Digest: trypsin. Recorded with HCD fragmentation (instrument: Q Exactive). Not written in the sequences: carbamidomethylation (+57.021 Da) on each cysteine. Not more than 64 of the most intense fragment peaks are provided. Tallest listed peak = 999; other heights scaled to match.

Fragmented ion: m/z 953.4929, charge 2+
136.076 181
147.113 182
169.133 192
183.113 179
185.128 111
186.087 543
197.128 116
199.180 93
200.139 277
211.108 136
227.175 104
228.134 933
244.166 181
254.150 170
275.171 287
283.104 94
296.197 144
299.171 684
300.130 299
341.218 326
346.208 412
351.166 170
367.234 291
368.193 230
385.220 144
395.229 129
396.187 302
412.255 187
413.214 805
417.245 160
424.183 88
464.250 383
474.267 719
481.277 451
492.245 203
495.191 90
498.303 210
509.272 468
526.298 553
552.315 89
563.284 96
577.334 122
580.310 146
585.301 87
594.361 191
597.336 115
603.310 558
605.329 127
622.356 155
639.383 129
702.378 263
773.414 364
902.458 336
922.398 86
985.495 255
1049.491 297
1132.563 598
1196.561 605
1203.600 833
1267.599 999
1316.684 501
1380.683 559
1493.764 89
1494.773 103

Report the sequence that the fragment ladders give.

The precursor is at m/z 953.4929, its charge is 2+, and its neutral mass is 1904.971 Da.

y-ion ladder, read starting at the C-terminus, from H2O plus a proton (19.018):
y1 147.113: +128.095 = K
y? 275.171: +128.058 = a gap that fits Q, or A + G (order open)
y? 346.208: +71.037 = A
y? 417.245: +71.037 = A
y? 474.267: +57.022 = G
y? 603.310: +129.043 = E
y? 702.378: +99.068 = V
y? 773.414: +71.036 = A
y? 902.458: +129.044 = E
y? 1049.491: +147.033 = M(+15.99)
y? 1196.561: +147.070 = F
y? 1267.599: +71.038 = A
y? 1380.683: +113.084 = L/I
y? 1493.764: +113.081 = L/I
Between the last y ion and the whole peptide (MH+): 412.21 = an unread stretch

b series read N-terminus first; origin at a proton (1.007):
b2 228.134: +227.127 = a gap that fits A + R, or L/I + N, or Q + V (order open)
b3 299.171: +71.037 = A
b4 413.214: +114.043 = N
b5 526.298: +113.084 = L/I
b6 639.383: +113.085 = L/I

Partial sequence: <gap 227.127>ANLLAFM[Oxidation]EAVEGAA<gap 128.058>K. Each L may be isoleucine.

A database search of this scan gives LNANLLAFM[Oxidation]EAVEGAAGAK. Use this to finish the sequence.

227.127: LN, 227.127 by calculation
128.058: GA, 128.059 by calculation
The whole peptide comes to 1904.967 Da, against 1904.971 measured.

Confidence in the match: 99%
Interpreted peaks:
147.11 y1
185.13 LA internal
186.09 NA internal
199.18 LL-CO internal
200.14 a2
211.11 b2-NH3
227.18 LL internal
228.13 b2
275.17 y3
299.17 b3
300.13 NAN internal
341.22 NLL internal
346.21 y4
385.22 a4
396.19 b4-NH3
412.26 ANLL internal
413.21 b4
417.25 y5
474.27 y6
495.19 AFM[Oxidation]E internal
498.30 a5
509.27 b5-NH3
526.30 b5
585.30 y7-H2O
603.31 y7
622.36 b6-NH3
639.38 b6
702.38 y8
773.41 y9
902.46 y10
985.50 y11-CH4SO
1049.49 y11
1132.56 y12-CH4SO
1196.56 y12
1203.60 y13-CH4SO
1267.60 y13
1316.68 y14-CH4SO
1380.68 y14
1493.76 y15
1494.77 y15 M+1